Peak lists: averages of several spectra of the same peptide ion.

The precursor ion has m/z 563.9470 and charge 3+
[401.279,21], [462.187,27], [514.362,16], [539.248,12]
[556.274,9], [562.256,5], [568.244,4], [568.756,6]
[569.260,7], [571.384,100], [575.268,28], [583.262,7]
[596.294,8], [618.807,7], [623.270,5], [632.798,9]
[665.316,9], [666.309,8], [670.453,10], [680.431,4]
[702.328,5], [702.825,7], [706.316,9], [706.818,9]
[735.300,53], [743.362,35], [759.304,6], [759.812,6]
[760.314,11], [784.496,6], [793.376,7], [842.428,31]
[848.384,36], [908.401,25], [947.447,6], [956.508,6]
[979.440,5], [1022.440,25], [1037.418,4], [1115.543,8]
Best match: TGKPPDFVLC(cam)IGDDR
Probability correct: 0.99
Modifications: carbamidomethylation on C10; Elemental formula: C73H116N20O24S; Residues the ladder does not order: T1-K3, P4-D6, G12-R15
What each peak is: y4+ (462.19), y9-NH3++ (539.25), internal-PPDFV (556.27), y5+ (575.27), b6+ (596.29), y12++ (702.33), y12++ isotope (702.83), y6+ (735.30), b7+ (743.36), b8+ (842.43), y7+ (848.38), y8+ (947.45), b10+ (1115.54)

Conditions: Biological source: Zea mays. Frag. method: CID.